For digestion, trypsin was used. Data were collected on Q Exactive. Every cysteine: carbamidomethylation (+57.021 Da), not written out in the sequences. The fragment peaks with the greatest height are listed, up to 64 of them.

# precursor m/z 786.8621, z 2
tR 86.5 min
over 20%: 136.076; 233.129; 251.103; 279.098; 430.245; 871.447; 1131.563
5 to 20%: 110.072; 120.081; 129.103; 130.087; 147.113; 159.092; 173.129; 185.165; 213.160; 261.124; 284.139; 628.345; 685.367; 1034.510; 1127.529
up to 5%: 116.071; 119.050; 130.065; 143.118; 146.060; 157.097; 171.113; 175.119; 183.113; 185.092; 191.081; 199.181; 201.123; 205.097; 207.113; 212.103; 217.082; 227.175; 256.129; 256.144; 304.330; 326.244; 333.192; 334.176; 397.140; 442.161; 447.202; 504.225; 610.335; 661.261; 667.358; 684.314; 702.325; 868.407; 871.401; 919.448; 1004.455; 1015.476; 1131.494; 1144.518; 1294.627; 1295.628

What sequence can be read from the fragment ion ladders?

The precursor appears at m/z 786.8621 with charge 2+; its neutral mass is 1571.710 Da.

y series | from C-terminus | start H2O + H+ (19.018):
y1 147.113: +128.095 = K
y2 333.192: +186.079 = W
y3 430.245: +97.053 = P
y5 628.345: +198.100 = a mass that would fit P + T
y6 685.367: +57.022 = G
y7 871.447: +186.080 = W
y8 1034.510: +163.063 = Y
y9 1131.563: +97.053 = P
y10 1294.627: +163.064 = Y
Going from the last y ion to the whole peptide (MH+): 278.09 = a mass that would fit D + Y, or F + M, or M + M(+15.99)

In the b series, reading runs from the N-terminus and begins at a proton (1.007):
b2 279.098: +278.091 = a mass that would fit D + Y, or F + M, or M + M(+15.99)
b3 442.161: +163.063 = Y

Together the steps give <gap 278.091>YPYWG<gap 198.100>PWK, with each open stretch written as its mass.

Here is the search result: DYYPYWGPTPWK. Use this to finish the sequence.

Gap 278.091 -> DY (278.090)
Gap 198.100 -> PT (198.100)
Calculated mass 1571.709 Da; observed 1571.710 Da.

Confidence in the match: almost certain
Marked peaks:
* 129.103 = y1-H2O
* 130.087 = y1-NH3
* 136.076 = imm. Y
* 147.113 = y1
* 159.092 = imm. W
* 233.129 = internal YP-CO
* 251.103 = a2
* 256.129 = internal GPT
* 256.144 = internal PW-CO
* 261.124 = internal YP
* 279.098 = b2
* 284.139 = internal PW
* 333.192 = y2
* 430.245 = y3
* 442.161 = b3
* 447.202 = internal PYW
* 504.225 = internal PYWG
* 610.335 = y5-H2O
* 628.345 = y5
* 667.358 = y6-H2O
* 685.367 = y6
* 702.325 = internal PYWGPT
* 871.447 = y7
* 1034.510 = y8
* 1131.563 = y9
* 1294.627 = y10
* 1295.628 = y10 13C